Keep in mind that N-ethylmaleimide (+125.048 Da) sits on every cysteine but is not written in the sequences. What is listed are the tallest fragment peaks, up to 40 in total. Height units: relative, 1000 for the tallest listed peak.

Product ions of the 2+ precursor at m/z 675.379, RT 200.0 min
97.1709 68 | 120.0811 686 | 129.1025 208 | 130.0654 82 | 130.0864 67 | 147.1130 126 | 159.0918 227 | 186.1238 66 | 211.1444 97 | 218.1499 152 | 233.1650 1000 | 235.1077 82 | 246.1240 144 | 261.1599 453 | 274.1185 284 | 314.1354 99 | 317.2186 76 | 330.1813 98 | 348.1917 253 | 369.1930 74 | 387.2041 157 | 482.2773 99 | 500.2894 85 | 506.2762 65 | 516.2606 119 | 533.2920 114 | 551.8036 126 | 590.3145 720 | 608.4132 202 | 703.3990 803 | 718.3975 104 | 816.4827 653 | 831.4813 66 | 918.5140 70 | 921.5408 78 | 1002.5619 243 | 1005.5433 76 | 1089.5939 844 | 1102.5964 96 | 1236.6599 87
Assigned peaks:
* 147.1130 = y(1)
* 218.1499 = y(2)
* 317.2186 = y(3)
* 533.2920 = y(5)
* 590.3145 = y(6)
* 703.3990 = y(7)
* 816.4827 = y(8)
* 1002.5619 = y(9)
* 1089.5939 = y(10)
* 1236.6599 = y(11)
* 261.1599 = b(2)
* 348.1917 = b(3)
* 129.1025 = y(1)-H2O
* 130.0864 = y(1)-NH3
* 330.1813 = b(3)-H2O
* 516.2606 = b(4)-H2O
* 233.1650 = a(2)
* 235.1077 = internal-FS
* 246.1240 = internal-SW-CO
* 274.1185 = internal-SW
* 369.1930 = internal-SWL-H2O
* 387.2041 = internal-SWL
* 500.2894 = internal-SWLL
* 120.0811 = imm. F
* 159.0918 = imm. W
Top hit: LFSWLLGSEVAK (confidence 99%)
Molecular formula: C65H100N14O17
Matched intensity: 85%
Bond coverage: 10 of 11
Probably mixed in: VGKPLLPTDPSSLVEEITK [z=3] - b(6) 608.4132, y(6) 718.3975, y(7) 831.4813, y(8) 918.5140, b(9) 921.5408, y(9) 1005.5433, y(10) 1102.5964

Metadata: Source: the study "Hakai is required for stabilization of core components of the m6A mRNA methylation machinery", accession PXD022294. Biological source: Drosophila melanogaster. Conditions of this sample: strain: S2R+; material: cells; genotype: control knockdown (lacZ dsRNA). The digestion used trypsin. Spectra were acquired by HCD fragmentation; the instrument was Q Exactive Plus.